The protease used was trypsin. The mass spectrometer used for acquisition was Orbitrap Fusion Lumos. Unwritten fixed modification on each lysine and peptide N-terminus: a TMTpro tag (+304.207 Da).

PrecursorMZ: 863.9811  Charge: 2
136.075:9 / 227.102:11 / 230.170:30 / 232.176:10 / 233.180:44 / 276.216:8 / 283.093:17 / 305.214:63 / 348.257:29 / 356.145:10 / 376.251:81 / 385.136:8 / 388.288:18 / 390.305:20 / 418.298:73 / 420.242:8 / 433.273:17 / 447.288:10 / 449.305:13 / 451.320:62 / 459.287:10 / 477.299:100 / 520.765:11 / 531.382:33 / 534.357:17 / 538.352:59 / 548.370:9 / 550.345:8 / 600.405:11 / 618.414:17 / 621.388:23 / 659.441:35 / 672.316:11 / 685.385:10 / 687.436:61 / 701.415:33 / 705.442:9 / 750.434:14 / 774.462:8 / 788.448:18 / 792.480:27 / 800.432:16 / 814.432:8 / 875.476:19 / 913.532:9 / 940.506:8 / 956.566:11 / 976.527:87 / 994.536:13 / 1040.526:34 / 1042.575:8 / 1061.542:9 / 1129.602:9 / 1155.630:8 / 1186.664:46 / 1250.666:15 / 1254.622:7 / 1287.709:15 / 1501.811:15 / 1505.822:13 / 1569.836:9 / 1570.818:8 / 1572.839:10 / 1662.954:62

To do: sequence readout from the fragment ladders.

Precursor m/z 863.9811, charge 2+, neutral mass 1725.948 Da.

The y series goes from the C-terminus, and its starting value is water plus a proton (19.018):
y1 451.320: +432.302 = K(+304.21)
y3 685.385: +234.065 = a gap that may be C + M, or M(+15.99) + S (this step gives no order)
y4 814.432: +129.047 = E
y6 1040.526: +226.094 = a gap that may be E + P (this step gives no order)
y8 1250.666: +210.140 = a gap that may be L/I + P (this step gives no order)
Going from the last y ion to the whole peptide (MH+): 476.29 = a gap that may be A + T, after taking off the terminal +304.21 (this step gives no order)

b ladder (N-terminus first), start = proton (1.007):
b1 376.251: +375.244 = A with the terminal +304.21
b2 477.299: +101.048 = T
b4 687.436: +210.137 = a gap that may be L/I + P (this step gives no order)
b6 913.532: +226.096 = a gap that may be E + P (this step gives no order)
b7 1042.575: +129.043 = E
b8 1129.602: +87.027 = S
(MH+ - H2O) less the final b ion: 579.34 = a gap that may be K(+304.21) + M(+15.99) (this step gives no order)

b 1129.602 plus y 451.320 differs from the neutral mass plus two protons by 147.04 = M(+15.99)

That gives AT[210.137][226.096]ESM[Oxidation]K; these steps do not settle the rest.

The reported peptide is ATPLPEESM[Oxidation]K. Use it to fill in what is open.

210.137: PL, 210.137 by calculation
226.096: PE, 226.095 by calculation
The whole peptide comes to 1725.947 Da, against 1725.948 measured.

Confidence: 99%
Assigned peaks: 477.299 [b2] | 976.527 [y6-CH4SO] | 376.251 [b1] | 305.214 [cleaved tag] | 451.320 [y1] | 687.436 [b4] | 1186.664 [y8-CH4SO] | 659.441 [a4] | 1040.526 [y6] | 348.257 [a1] | 621.388 [y3-CH4SO] | 534.357 [y2-CH4SO] | 1250.666 [y8] | 1287.709 [y9-CH4SO] | 750.434 [y4-CH4SO] | 449.305 [a2] | 520.765 [y6²⁺] | 356.145 [int. PEE] | 459.287 [b2-H2O] | 685.385 [y3] | 913.532 [b6] | 1129.602 [b8] | 1042.575 [b7] | 814.432 [y4]